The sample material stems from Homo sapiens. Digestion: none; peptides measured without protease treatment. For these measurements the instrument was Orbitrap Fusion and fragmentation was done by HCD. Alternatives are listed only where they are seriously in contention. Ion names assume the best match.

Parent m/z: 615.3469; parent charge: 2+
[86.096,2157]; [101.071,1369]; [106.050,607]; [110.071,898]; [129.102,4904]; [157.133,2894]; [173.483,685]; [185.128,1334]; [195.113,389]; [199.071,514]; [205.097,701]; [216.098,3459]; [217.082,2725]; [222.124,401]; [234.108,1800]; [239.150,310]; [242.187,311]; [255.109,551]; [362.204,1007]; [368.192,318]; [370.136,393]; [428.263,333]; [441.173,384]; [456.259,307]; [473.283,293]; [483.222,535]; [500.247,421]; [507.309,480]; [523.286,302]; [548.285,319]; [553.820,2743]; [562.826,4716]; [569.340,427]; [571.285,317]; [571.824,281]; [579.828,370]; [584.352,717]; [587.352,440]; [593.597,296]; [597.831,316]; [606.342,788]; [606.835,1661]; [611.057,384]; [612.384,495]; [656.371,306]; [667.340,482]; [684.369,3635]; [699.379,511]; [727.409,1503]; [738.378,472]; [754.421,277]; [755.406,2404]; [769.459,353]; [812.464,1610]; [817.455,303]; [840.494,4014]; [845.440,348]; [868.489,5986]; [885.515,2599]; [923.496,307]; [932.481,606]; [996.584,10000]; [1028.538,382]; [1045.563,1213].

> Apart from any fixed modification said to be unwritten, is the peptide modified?
No, none.

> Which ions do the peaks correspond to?
86.096 -> immonium L/I | 101.071 -> immonium Q | 106.050 -> y1+ | 157.133 -> a2+ | 185.128 -> b2+ | 216.098 -> y2-H2O+ | 217.082 -> y2-NH3+ | 234.108 -> y2+ | 242.187 -> internal-LK | 362.204 -> y3+ | 456.259 -> internal-RDAL | 500.247 -> internal-LDRD | 523.286 -> y9++ | 553.820 -> b10-H2O++ | 562.826 -> b10++ | 569.340 -> b5+ | 579.828 -> y10++ | 606.342 -> p-H2O++ | 606.835 -> p-NH3++ | 656.371 -> a6+ | 667.340 -> b6-NH3+ | 684.369 -> b6+ | 727.409 -> a7+ | 738.378 -> b7-NH3+ | 755.406 -> b7+ | 817.455 -> y7+ | 840.494 -> a8+ | 868.489 -> b8+ | 932.481 -> y8+ | 996.584 -> b9+ | 1028.538 -> y9-NH3+ | 1045.563 -> y9+

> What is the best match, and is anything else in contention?
ALLDRDALKQS, probability 0.99

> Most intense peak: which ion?
m/z 996.584 is labelled b9+, which refers to the first 9 residues (ALLDRDALK), charge 1+.

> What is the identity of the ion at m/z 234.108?
The peak at m/z 234.108 is y2+: the last 2 residues (QS), charge 1+.

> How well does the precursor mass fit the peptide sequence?
Taking 615.3461 as the calculated m/z, the error equals +1.4 ppm.